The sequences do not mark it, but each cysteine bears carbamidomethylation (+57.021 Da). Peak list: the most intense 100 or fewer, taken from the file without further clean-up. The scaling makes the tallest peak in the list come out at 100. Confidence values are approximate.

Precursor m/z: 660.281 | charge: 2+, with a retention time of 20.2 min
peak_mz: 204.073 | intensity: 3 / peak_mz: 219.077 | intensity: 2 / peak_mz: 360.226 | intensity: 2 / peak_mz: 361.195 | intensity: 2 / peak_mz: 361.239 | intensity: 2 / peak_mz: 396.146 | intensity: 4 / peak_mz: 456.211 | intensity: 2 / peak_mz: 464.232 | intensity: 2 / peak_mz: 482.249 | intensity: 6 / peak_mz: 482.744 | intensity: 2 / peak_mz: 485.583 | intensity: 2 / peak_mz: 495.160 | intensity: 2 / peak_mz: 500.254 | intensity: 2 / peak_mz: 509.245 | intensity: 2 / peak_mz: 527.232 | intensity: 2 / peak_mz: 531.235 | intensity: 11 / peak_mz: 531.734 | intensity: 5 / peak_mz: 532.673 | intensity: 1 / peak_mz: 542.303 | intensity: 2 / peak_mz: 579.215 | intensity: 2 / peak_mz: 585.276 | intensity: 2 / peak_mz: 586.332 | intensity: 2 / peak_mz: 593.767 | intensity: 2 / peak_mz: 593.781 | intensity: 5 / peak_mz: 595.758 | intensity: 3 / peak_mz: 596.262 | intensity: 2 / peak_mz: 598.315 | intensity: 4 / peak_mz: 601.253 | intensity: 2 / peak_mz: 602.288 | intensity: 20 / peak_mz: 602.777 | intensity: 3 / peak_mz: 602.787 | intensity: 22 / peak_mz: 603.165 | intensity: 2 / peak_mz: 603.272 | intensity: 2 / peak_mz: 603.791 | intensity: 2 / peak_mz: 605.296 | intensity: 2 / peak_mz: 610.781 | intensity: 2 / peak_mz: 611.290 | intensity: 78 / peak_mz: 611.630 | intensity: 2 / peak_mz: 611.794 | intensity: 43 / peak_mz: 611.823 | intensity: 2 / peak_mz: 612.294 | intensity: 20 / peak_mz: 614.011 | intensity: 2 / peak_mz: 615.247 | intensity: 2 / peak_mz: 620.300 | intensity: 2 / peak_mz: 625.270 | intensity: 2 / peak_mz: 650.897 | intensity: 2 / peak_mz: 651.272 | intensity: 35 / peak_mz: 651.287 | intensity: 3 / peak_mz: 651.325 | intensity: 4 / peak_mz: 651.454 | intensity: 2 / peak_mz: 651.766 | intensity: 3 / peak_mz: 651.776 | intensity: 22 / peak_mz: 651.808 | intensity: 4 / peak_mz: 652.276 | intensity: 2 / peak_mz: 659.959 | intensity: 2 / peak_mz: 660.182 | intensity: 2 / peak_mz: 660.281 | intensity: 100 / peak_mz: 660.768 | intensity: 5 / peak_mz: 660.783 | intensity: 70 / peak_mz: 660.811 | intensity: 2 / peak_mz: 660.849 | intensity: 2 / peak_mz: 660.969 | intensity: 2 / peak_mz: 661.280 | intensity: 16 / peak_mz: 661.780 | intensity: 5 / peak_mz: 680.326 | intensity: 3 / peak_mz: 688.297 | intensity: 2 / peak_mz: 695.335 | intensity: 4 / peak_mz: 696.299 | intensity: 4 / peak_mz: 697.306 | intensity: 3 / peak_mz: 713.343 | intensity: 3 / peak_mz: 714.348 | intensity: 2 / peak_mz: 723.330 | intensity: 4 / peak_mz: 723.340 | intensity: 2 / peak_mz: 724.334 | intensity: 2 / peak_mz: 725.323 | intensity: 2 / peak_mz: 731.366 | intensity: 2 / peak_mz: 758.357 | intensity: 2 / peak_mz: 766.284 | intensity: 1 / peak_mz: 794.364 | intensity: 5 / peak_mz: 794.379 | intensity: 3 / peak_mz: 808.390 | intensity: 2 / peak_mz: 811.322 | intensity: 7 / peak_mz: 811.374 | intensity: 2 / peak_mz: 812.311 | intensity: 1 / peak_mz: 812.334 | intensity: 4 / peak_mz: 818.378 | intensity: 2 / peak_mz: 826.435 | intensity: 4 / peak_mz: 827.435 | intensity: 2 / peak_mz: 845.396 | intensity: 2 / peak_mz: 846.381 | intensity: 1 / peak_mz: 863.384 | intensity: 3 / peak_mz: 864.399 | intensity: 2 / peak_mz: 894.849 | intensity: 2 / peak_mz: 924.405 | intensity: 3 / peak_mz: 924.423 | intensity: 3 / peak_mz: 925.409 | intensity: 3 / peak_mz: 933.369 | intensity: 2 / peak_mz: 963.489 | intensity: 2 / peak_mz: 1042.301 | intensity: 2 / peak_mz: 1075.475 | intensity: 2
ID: EEHLDVAS(+79.97)PDK (0.99)
PTMs: phosphorylation on S8
Chemical formula: C52H83N14O24P
Calculated monoisotopic mass: 1318.5442 Da
Protein match: Lethal(3)malignant brain tumor-like protein 2 (L3MBTL2, Q969R5)
Protein positions: 676-686
Species: Homo sapiens
Annotated peaks:
p²⁺ 660.281
p-H3PO4²⁺ 611.290
p²⁺ M+1 660.783
p-H3PO4²⁺ M+1 611.794
p-H2O²⁺ 651.272
p-H3PO4²⁺ M+2 612.294
y9²⁺ 531.235
y7 811.322
y9-H3PO4²⁺ 482.249
y9²⁺ M+1 531.734
b7 794.364
y8-H3PO4 826.435
b3 396.146
y6 696.299
y6-H3PO4 598.315
a6 695.335
b6 723.330
y6 M+1 697.306
y10²⁺ 595.758
b8-H3PO4 863.384
y8 924.405
y8 M+1 925.409
y7-H3PO4 713.343
y5-H2O 579.215
y10²⁺ M+1 596.262
y7-H3PO4 M+1 714.348
b10-H3PO4 1075.475
b4 509.245
y8-H3PO4 M+1 827.435
b6 M+1 724.334
y9-H3PO4 963.489

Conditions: The sample was taken from Homo sapiens. Recorded for this sample: strain: HEK293T; material: cell lysate; extract: TiO2 phosphopeptide enrichment. The protease used was trypsin.